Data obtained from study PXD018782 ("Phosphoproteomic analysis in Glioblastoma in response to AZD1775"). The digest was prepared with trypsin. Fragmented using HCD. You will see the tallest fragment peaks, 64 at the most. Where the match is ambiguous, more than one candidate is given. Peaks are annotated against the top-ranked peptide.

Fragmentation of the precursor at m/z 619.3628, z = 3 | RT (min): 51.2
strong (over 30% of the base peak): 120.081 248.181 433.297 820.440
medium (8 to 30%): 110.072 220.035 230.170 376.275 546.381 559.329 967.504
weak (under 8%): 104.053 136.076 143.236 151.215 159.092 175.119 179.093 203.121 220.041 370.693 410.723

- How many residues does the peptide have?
  Number of residues: 12.

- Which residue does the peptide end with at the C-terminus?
  Lysine [K].

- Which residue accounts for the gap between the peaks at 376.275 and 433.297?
  The gap is 57.022, which matches glycine (G), residue mass 57.021.

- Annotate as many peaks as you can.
  y1 376.275 | y2 433.297 | y3 546.381 | b3 559.329 | b5 820.440 | b6 967.504 | immonium M 104.053 | immonium F 120.081 | whole tag 230.170

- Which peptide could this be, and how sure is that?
  [+229.1629]-LTDFNFLMVLGK[+229.1629]
ID confidence: high

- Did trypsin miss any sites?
  Zero missed sites.